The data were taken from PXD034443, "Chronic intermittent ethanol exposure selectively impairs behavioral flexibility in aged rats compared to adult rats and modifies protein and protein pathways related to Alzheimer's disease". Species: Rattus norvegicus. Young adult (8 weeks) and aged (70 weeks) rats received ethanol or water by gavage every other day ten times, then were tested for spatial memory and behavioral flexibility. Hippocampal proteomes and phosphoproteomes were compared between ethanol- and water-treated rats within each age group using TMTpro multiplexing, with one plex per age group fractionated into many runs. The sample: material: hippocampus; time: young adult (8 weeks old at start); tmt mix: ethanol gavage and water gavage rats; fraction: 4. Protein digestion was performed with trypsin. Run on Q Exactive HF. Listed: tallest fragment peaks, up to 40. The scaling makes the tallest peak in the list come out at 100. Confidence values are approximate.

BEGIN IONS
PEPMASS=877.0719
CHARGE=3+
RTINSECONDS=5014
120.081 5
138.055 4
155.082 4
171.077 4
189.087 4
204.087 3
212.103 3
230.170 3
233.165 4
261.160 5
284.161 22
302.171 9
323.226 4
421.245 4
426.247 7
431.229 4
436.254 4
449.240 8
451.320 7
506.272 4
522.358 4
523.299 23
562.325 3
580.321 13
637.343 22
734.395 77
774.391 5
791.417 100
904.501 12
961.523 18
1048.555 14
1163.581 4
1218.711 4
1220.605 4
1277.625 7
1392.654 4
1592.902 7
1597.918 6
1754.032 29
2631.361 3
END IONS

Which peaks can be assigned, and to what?
120.08,Imm-F
155.08,internal GP
171.08,b(2)-H2O
189.09,b(2)
212.10,internal GPG
233.17,internal LF-CO
261.16,internal LF
284.16,b(3)-H2O
302.17,b(3)
421.25,a(4)
426.25,y(4)
431.23,b(4)-H2O
449.24,b(4)
506.27,y(5)-NH3
523.30,y(5)
562.33,b(5)
580.32,y(6)
637.34,y(7)
734.40,y(8)
774.39,y(9)-NH3
791.42,y(9)
904.50,y(10)
961.52,y(11)
1048.56,y(12)
1163.58,y(13)
1220.61,y(14)
1277.63,y(15)
1392.65,y(16)

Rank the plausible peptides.
STLFLSTDAGDEDGGDSGLGPGGPPGPR
Certainty: confident, 99%
Next best: none

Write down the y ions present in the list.
y4, y5, y6, y7, y8, y9, y10, y11, y12, y13, y14, y15 and y16.

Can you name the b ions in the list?
b2, b3, b4 and b5.